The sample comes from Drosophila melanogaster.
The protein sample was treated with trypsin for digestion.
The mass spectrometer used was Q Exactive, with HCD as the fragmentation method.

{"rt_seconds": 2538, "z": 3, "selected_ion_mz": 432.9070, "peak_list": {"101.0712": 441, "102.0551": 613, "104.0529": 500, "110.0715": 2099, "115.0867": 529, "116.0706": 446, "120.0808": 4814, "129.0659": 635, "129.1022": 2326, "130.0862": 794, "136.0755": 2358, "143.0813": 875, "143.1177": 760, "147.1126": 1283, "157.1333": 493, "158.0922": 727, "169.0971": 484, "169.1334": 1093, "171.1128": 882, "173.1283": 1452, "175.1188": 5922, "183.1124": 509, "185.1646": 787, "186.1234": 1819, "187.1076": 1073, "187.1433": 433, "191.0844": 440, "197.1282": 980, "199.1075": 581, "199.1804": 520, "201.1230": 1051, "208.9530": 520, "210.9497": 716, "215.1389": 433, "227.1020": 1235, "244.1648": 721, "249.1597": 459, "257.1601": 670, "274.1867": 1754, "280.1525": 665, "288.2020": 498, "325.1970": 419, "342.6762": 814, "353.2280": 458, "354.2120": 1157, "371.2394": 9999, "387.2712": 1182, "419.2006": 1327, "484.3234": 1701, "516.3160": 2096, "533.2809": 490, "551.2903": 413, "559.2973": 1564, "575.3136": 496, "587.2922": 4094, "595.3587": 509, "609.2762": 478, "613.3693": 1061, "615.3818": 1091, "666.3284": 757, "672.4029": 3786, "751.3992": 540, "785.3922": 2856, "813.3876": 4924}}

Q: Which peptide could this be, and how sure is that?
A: FDRPAPEIPVR (firm, 99%)

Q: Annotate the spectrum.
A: y3 = 371.2394 | y1 = 175.1188 | b7 = 813.3876 | imm F = 120.0808 | b5 = 587.2922 | a7 = 785.3922 | y3²⁺ = 186.1234 | y2 = 274.1867 | y4 = 484.3234 | a5 = 559.2973 | b3 = 419.2006 | internal PE = 227.1020 | y3-NH3 = 354.2120 | internal PV-CO = 169.1334 | y5 = 613.3693 | internal PV = 197.1282 | b6²⁺ = 342.6762 | b6-H2O = 666.3284 | y1-NH3 = 158.0922 | y2-NH3 = 257.1601 | imm E = 102.0551 | internal PE-CO = 199.1075 | y5-H2O = 595.3587 | internal PA = 169.0971 | y3-H2O = 353.2280 | internal RPA = 325.1970

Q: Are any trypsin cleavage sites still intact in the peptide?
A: Zero missed sites.

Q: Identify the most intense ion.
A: The peak at m/z 371.2394 belongs to y3, i.e. the last 3 residues (PVR), charge 1+.